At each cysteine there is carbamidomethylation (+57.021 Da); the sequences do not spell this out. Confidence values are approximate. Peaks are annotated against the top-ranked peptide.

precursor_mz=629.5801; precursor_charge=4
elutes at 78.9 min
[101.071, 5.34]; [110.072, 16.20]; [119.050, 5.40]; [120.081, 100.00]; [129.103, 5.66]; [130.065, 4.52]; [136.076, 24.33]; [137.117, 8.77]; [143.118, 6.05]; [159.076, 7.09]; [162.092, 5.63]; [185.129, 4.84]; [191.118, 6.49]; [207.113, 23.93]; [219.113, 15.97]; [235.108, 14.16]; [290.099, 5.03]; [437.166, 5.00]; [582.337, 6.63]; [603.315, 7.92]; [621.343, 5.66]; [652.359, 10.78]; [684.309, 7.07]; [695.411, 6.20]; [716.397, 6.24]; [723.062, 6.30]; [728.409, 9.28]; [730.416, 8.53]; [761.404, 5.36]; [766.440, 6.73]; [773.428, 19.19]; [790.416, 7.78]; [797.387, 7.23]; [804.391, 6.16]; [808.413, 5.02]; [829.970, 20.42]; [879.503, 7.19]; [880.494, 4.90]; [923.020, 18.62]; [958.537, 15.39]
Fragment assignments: 773.428 = y14^2+, 829.970 = y15^2+ +I, 879.503 = y16^2+ +V, 923.020 = y17^2+ +S, 958.537 = y18^2+ +A, 110.072 = H immonium, 120.081 = F immonium, 136.076 = Y immonium
Best candidate: FSDSYASVIKALEHSALAIN[Deamidated]HKL, probability 90%
Molecular formula: C114H179N29O35
Monoisotopic mass: 2514.3118 Da
Error: -8.2 ppm
Protein's organism: Homo sapiens
Precursor neutral mass: 2514.291 Da
Residues whose order the peaks leave open: F1-Y5, K10-L23

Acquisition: Sample from Homo sapiens. Conditions of this sample: strain: Jurkat; extract: K-GG peptide immunoprecipitation; method: SILAC triple labelling (light/medium/heavy), basic reversed-phase fractionation; fraction: basic reversed-phase fraction 7. The method of fragmentation was HCD.